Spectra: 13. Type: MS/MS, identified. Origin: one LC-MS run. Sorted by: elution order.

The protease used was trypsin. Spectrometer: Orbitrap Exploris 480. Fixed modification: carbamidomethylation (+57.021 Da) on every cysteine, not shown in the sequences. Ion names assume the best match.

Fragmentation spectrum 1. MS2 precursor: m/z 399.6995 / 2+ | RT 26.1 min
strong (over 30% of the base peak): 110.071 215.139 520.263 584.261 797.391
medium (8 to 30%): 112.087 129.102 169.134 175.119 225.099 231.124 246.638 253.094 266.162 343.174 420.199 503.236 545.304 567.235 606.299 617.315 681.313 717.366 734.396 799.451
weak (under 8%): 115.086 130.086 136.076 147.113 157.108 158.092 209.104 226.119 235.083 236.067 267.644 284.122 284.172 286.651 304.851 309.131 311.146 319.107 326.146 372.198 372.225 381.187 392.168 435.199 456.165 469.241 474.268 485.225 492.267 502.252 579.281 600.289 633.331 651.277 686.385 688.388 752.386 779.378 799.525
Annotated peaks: 215.139 (y2 +PV); 266.162 (b2 +KH); 584.261 (b5 +GNM[Oxidation]); 681.313 (b6 +P); 469.241 (y5-CH4SO); 606.299 (y6-CH4SO); 420.199 (b4-NH3); 520.263 (b5-CH4SO); 567.235 (b5-NH3); 284.122 (b5-NH3²⁺); 617.315 (b6-CH4SO); 309.131 (int HGN); 319.107 (int GNM[Oxidation]); 456.165 (int HGNM[Oxidation]); 110.071 (Imm-H)
Proposed sequence: KHGNM[Oxidation]PV 90%
Modified residues: oxidation on M5; Formula: C33H55N11O10S

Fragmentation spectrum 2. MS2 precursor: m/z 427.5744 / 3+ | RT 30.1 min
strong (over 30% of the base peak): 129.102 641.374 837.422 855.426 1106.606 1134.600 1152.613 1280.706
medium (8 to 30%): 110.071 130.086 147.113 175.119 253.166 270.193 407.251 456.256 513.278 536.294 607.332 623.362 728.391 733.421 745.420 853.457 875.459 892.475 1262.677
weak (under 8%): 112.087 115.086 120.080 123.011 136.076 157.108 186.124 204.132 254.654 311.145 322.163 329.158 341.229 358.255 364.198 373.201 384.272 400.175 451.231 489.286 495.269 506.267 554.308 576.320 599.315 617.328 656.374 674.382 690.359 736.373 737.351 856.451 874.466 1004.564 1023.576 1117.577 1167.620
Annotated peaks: 147.113 (y1 +K); 674.382 (y5); 745.420 (y6 +A); 874.466 (y7 +E); 506.267 (y8²⁺ +H); 1167.620 (y9 +R); 270.193 (b2 +LR); 407.251 (b3 +H); 204.132 (b3²⁺); 536.294 (b4 +E); 607.332 (b5 +A); 736.373 (b6 +E); 892.475 (b7 +R); 1134.600 (b9 +LE); 129.102 (y1-H2O); 130.086 (y1-NH3); 656.374 (y5-H2O); 728.391 (y6-NH3); 856.451 (y7-H2O); 253.166 (b2-NH3); 1117.577 (b9-NH3); 1106.606 (a9); 1280.706 (p); 110.071 (Imm-H); 112.087 (Imm-R-NH3)
Proposed sequence: LRHEAERLEK 99%
Modified residues: none; Formula: C54H93N19O17

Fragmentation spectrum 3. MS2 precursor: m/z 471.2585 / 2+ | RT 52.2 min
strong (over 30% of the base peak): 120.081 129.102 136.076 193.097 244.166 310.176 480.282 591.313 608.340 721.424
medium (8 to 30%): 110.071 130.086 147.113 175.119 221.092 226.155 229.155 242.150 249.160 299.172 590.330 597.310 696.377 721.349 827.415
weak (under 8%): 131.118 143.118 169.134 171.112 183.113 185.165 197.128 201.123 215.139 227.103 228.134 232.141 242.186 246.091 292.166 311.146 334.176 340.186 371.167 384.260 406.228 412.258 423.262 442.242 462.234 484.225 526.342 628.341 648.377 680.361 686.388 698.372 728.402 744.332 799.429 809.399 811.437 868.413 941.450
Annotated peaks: 147.113 (y1 +K); 310.176 (y2 +Y); 423.262 (y3 +L); 480.282 (y4 +G); 608.340 (y5 +Q); 721.424 (y6 +I); 221.092 (b2 +GY); 334.176 (b3 +I); 462.234 (b4 +Q); 129.102 (y1-H2O); 130.086 (y1-NH3); 292.166 (y2-H2O); 591.313 (y5-NH3); 193.097 (a2); 143.118 (int GL-CO); 171.112 (int GL); 242.150 (int IQ); 299.172 (int IQG); 412.258 (int IQGL); 136.076 (Imm-Y)
Proposed sequence: GYIQGLYK 99%
Modified residues: none; Formula: C45H68N10O12

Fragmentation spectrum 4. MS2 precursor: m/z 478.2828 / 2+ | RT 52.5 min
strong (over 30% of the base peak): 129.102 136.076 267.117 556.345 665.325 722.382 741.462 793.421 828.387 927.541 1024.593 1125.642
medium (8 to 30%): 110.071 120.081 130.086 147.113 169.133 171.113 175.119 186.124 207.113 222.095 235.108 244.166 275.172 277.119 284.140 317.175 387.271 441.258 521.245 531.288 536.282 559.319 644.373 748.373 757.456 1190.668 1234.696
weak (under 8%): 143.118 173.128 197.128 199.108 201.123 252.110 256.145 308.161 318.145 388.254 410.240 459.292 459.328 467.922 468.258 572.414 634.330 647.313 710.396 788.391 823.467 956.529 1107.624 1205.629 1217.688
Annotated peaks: 175.119 (y1 +R); 531.288 (y4 +LNE); 644.373 (y5 +I); 757.456 (y6 +L); 199.108 (b2 +TP); 171.113 (a2)
Proposed sequence: TPLILNER 90%
Modified residues: none; Formula: C42H74N12O13
Probable second peptide in the scan: NPVTPWGKPALGAK (3+, m/z 479.27): 147.113 (y1); 275.172 (y3); 388.254 (y4); 459.292 (y5); 556.345 (y6); 741.462 (y8); 927.541 (y9); 1024.593 (y10); 1125.642 (y11)

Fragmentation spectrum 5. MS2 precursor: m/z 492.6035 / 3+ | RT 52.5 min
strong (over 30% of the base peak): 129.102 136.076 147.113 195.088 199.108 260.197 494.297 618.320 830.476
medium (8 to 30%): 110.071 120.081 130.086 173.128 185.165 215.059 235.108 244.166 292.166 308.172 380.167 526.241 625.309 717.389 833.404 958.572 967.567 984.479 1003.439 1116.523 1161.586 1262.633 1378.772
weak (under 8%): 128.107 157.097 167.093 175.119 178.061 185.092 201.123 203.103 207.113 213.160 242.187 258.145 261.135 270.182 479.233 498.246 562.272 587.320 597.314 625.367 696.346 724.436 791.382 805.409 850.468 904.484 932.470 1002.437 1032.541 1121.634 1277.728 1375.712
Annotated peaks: 147.113 (y1 +K); 260.197 (y2 +I); 625.367 (y5 +LDH); 724.436 (y6 +V); 195.088 (b2 +HG); 380.167 (b4 +NA); 479.233 (b5 +V); 129.102 (y1-H2O); 130.086 (y1-NH3); 242.187 (y2-H2O); 562.272 (b6-H2O); 167.093 (a2); 110.071 (Imm-H)
Proposed sequence: HGNAVTATVLDHIK 99%
Modified residues: none; Formula: C64H106N20O20

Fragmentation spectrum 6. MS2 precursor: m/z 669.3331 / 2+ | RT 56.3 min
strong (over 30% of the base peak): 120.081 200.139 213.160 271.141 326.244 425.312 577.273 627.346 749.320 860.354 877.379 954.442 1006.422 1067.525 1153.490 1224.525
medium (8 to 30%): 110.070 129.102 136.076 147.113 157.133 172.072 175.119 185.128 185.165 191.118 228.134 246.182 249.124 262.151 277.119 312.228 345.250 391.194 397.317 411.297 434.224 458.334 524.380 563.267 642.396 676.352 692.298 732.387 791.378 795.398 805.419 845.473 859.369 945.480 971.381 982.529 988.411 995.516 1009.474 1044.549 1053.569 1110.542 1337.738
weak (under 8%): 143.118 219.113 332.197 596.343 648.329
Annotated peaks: 147.113 (y1 +K); 434.224 (y4 +AES); 563.267 (y5 +E); 676.352 (y6 +I); 791.378 (y7 +D); 954.442 (y8 +Y); 1067.525 (y9 +I); 172.072 (b2 +NG); 271.141 (b3 +V); 129.102 (y1-H2O); 136.076 (Imm-Y)
Proposed sequence: NGVIYDIEAESK 90%
Modified residues: none; Formula: C58H92N14O22
Probable second peptide in the scan: LAFEQGDWESR (2+, m/z 669.31): 175.119 (y1); 185.128 (b2); 262.151 (y2); 332.197 (b3); 391.194 (y3); 577.273 (y4); 692.298 (y5); 749.320 (y6); 877.379 (y7); 1006.422 (y8); 1153.490 (y9); 1224.525 (y10)

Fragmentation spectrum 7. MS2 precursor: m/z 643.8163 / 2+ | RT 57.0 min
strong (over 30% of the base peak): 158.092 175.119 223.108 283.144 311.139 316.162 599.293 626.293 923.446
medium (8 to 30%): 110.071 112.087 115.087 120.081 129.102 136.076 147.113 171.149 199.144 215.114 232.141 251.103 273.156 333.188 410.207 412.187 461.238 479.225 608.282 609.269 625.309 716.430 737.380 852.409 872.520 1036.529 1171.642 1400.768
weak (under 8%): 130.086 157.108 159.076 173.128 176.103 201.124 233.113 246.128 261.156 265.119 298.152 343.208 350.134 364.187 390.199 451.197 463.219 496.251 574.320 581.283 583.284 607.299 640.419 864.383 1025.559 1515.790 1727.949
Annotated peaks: 147.113 (y1 +K); 261.156 (y2 +N); 390.199 (y3 +E); 461.238 (y4 +A); 574.320 (y5 +I); 737.380 (y6 +Y); 852.409 (y7 +D); 923.446 (y8 +A); 1036.529 (y9 +I); 251.103 (b2 +SY); 364.187 (b3 +I); 129.102 (y1-H2O); 130.086 (y1-NH3); 223.108 (a2); 136.076 (Imm-Y)
Proposed sequence: SYIADYIAENK 99%
Modified residues: none; Formula: C58H87N13O20

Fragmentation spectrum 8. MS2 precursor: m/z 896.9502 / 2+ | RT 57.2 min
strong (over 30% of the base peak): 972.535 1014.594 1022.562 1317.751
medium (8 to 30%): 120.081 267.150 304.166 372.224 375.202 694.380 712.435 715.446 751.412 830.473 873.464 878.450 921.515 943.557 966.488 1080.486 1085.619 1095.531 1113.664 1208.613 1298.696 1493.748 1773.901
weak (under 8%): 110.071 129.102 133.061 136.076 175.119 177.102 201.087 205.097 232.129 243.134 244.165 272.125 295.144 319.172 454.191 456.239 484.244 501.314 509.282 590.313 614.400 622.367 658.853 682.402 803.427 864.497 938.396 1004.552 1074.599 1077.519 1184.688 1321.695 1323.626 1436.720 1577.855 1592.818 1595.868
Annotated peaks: 590.313 (y5); 803.427 (y7 +NV); 966.488 (y8 +Y); 1095.531 (y9 +E); 1208.613 (y10 +I); 1321.695 (y11 +L); 1436.720 (y12 +D); 1493.748 (y13 +G); 1592.818 (y14 +V); 201.087 (b2 +EA); 129.102 (y1-H2O); 1077.519 (y9-H2O); 454.191 (b5-H2O); 136.076 (Imm-Y)
Proposed sequence: EAVGDLIEYNVEEGKK 90%
Modified residues: none; Formula: C78H125N19O29

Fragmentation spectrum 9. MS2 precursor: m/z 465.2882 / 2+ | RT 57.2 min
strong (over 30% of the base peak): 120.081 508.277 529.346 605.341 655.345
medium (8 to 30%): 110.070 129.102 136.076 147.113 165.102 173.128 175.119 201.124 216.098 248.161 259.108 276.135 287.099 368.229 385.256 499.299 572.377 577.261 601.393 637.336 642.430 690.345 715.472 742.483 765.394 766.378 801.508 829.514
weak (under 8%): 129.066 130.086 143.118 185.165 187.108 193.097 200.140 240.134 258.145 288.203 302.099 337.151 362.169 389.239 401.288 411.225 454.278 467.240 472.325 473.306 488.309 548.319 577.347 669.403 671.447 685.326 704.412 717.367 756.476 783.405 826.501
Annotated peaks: 147.113 (y1 +K); 389.239 (y3 +LE); 488.309 (y4 +V); 601.393 (y5 +L); 801.508 (y7 +SI); 129.066 (b2 +GA); 216.098 (b3 +S); 129.102 (y1-H2O); 130.086 (y1-NH3); 258.145 (y2-H2O)
Proposed sequence: GASILVLEK 90%
Modified residues: none; Formula: C42H76N10O13

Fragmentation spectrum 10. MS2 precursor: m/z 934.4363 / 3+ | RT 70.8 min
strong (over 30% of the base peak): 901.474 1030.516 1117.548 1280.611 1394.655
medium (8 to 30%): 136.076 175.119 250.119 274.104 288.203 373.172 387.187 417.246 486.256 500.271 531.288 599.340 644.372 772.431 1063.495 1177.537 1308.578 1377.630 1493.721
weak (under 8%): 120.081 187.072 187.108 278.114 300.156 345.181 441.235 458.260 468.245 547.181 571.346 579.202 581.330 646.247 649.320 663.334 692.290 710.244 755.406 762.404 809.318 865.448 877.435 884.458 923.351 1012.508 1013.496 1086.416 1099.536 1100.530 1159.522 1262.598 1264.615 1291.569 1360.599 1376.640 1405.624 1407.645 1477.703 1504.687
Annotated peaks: 175.119 (y1 +R); 288.203 (y2 +I); 417.246 (y3 +E); 531.288 (y4 +N); 644.372 (y5 +L); 772.431 (y6 +Q); 901.474 (y7 +E); 1030.516 (y8 +E); 1117.548 (y9 +S); 1280.611 (y10 +Y); 1394.655 (y11 +N); 1493.721 (y12 +V); 187.108 (b2 +VS); 373.172 (b4 +GE); 486.256 (b5 +I); 599.340 (b6 +I); 762.404 (b7 +Y); 877.435 (b8 +D); 1063.495 (b10 +GE); 1177.537 (b11 +N); 1308.578 (b12 +M); 1407.645 (b13 +V); 755.406 (y6-NH3); 1012.508 (y8-H2O); 1013.496 (y8-NH3); 1099.536 (y9-H2O); 1100.530 (y9-NH3); 1262.598 (y10-H2O); 1376.640 (y11-H2O); 1377.630 (y11-NH3); 468.245 (b5-H2O); 581.330 (b6-H2O); 1159.522 (b11-H2O); 458.260 (a5); 571.346 (a6); 187.072 (int GE); 250.119 (int NY-CO); 274.104 (int SGE); 278.114 (int NY); 300.156 (int GEI); 387.187 (int SGEI); 136.076 (Imm-Y)
Proposed sequence: VSGEIIYDGENMVNYSEEQLNEIR 99%
Modified residues: none; Formula: C119H185N31O45S

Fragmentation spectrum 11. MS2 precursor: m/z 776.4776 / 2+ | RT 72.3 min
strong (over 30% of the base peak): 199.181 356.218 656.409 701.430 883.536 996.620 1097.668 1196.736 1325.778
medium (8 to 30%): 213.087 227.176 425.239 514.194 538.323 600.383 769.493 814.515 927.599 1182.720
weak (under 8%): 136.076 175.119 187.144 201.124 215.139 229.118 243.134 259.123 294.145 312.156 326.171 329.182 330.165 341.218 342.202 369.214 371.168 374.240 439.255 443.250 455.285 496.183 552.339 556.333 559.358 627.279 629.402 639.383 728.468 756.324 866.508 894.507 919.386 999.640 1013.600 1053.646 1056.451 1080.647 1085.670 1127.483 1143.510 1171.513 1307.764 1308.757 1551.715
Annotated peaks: 175.119 (y1 +R); 559.358 (y5); 656.409 (y6 +P); 769.493 (y7 +L); 883.536 (y8 +N); 996.620 (y9 +I); 1097.668 (y10 +T); 1196.736 (y11 +V); 1325.778 (y12 +E); 227.176 (b2 +II); 356.218 (b3 +E); 455.285 (b4 +V); 556.333 (b5 +T); 639.383 (y6-NH3); 866.508 (y8-NH3); 1080.647 (y10-NH3); 1307.764 (y12-H2O); 1308.757 (y12-NH3); 538.323 (b5-H2O); 199.181 (a2); 187.144 (int TI-CO); 201.124 (int VT); 215.139 (int TI); 229.118 (int EV); 243.134 (int IE); 312.156 (int EVT-H2O); 329.182 (int TIN); 330.165 (int EVT); 341.218 (int INL); 342.202 (int IEV); 369.214 (int LPGT); 443.250 (int IEVT)
Proposed sequence: IIEVTINLPGTIIR 99%
Modified residues: none; Formula: C71H126N18O20
Probable second peptide in the scan: EWDTIQAGGANPSALITGVVVAR (3+, m/z 775.74): 600.383 (y6); 701.430 (y7); 814.515 (y8); 927.599 (y9); 1085.670 (y11); 1143.510 (b11); 1182.720 (y12)

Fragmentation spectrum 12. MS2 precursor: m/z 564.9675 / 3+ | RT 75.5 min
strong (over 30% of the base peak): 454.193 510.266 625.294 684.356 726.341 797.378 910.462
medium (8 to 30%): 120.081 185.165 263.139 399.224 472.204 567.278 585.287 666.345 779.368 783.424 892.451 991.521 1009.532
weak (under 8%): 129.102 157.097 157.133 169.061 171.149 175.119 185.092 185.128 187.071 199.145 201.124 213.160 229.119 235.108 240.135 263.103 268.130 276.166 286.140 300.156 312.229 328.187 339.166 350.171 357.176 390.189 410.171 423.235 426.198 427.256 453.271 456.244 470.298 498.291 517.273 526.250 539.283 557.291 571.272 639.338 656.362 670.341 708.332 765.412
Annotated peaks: 175.119 (y1 +R); 276.166 (y2 +T); 423.235 (y3 +F); 510.266 (y4 +S); 625.294 (y5 +D); 726.341 (y6 +T); 797.378 (y7 +A); 910.462 (y8 +I); 1009.532 (y9 +V); 187.071 (b2 +EG); 286.140 (b3 +V); 357.176 (b4 +A); 472.204 (b5 +D); 585.287 (b6 +I); 684.356 (b7 +V); 783.424 (b8 +V); 708.332 (y6-H2O); 779.368 (y7-H2O); 390.189 (y7-H2O²⁺); 892.451 (y8-H2O); 991.521 (y9-H2O); 169.061 (b2-H2O); 268.130 (b3-H2O); 339.166 (b4-H2O); 454.193 (b5-H2O); 567.278 (b6-H2O); 666.345 (b7-H2O); 765.412 (b8-H2O); 557.291 (a6); 656.362 (a7); 129.102 (int GV-CO); 157.097 (int GV); 157.133 (int IA-CO); 171.149 (int VV-CO); 185.128 (int IA); 185.165 (int IV-CO); 199.145 (int VV); 201.124 (int DI-CO); 213.160 (int IV); 229.119 (int DI); 235.108 (int SF); 300.156 (int ADI); 312.229 (int IVV); 328.187 (int DIV); 399.224 (int VADI); 427.256 (int DIVV); 120.081 (Imm-F)
Proposed sequence: EGVADIVVIATDSFTR 99%
Modified residues: none; Formula: C74H121N19O26

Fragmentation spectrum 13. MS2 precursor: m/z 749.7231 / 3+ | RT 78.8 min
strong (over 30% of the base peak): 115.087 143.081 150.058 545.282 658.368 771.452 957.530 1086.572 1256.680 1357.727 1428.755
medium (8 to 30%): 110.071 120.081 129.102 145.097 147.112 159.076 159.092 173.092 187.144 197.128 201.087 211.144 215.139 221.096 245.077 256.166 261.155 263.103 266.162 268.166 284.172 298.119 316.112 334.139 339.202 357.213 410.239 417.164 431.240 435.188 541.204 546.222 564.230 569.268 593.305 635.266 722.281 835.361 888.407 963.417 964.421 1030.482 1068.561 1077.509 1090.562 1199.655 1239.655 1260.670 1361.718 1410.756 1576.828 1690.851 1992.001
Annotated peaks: 147.112 (y1 +K); 284.172 (y2 +H); 431.240 (y3 +F); 545.282 (y4 +N); 658.368 (y5 +L); 771.452 (y6 +I); 957.530 (y7 +W); 1086.572 (y8 +E); 1199.655 (y9 +L); 1256.680 (y10 +G); 1357.727 (y11 +T); 1428.755 (y12 +A); 1690.851 (y14 +DF); 1992.001 (y17 +TAE); 143.081 (b2 +AA); 256.166 (b3 +L); 357.213 (b4 +T); 129.102 (y1-H2O); 266.162 (y2-H2O); 1068.561 (y8-H2O); 1239.655 (y10-NH3); 1410.756 (y12-H2O); 339.202 (b4-H2O); 410.239 (b5-H2O); 1030.482 (b11-H2O); 115.087 (a2); 145.097 (int TA-CO); 159.076 (int TG); 173.092 (int TA); 187.144 (int LT-CO); 197.128 (int LT-H2O); 201.087 (int AE); 215.139 (int LT); 245.077 (int ED); 263.103 (int DF); 316.112 (int AED); 334.139 (int DFA); 417.164 (int TAED); 435.188 (int DFAT); 110.071 (Imm-H); 120.081 (Imm-F); 159.092 (Imm-W)
Proposed sequence: AALTAEDFATGLEWILNFHK 99%
Modified residues: none; Formula: C105H155N25O30